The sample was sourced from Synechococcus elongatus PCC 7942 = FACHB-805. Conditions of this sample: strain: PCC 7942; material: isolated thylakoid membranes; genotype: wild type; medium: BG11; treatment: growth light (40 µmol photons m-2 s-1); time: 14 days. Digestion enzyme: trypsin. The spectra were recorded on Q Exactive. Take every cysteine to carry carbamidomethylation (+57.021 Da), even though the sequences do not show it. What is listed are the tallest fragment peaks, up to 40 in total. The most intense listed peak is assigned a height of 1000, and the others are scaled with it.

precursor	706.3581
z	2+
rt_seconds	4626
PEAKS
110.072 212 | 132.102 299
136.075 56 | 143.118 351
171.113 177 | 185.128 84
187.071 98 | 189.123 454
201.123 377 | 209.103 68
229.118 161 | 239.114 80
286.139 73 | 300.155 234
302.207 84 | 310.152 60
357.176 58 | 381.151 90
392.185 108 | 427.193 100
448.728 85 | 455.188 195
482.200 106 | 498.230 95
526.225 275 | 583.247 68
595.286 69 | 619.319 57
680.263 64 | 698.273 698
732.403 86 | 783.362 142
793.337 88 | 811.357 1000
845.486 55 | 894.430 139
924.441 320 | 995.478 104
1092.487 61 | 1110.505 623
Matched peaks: 132.10 = y1 | 189.12 = y2 | 302.21 = y3 | 455.19 = b4 | 526.23 = b5 | 583.25 = b6 | 698.27 = b7 | 811.36 = b8 | 924.44 = b9 | 995.48 = b10 | 1110.51 = b11 | 171.11 = y2-H2O | 680.26 = b7-H2O | 1092.49 = b11-H2O | 427.19 = a4 | 498.23 = a5 | 783.36 = a8 | 185.13 = int(LA) | 187.07 = int(AD) | 201.12 = int(DI-CO) | 209.10 = int(HA) | 229.12 = int(DI) | 239.11 = int(TH) | 286.14 = int(GDI) | 300.16 = int(LAD) | 310.15 = int(THA) | 357.18 = int(AGDI) | 381.15 = int(HAGD) | 110.07 = immonium H
Interpretation: TDTHAGDILADLGL
Assignment confidence: 0.99
Chemical formula: C60H98N16O23
Calculated monoisotopic mass: 1410.6991 Da
Precursor mass error: +1.8 ppm
Bonds covered: 10 of 13
Organism: Synechococcus elongatus
Observed mass: 1410.702 Da
Stretches of unproven order: T1-H4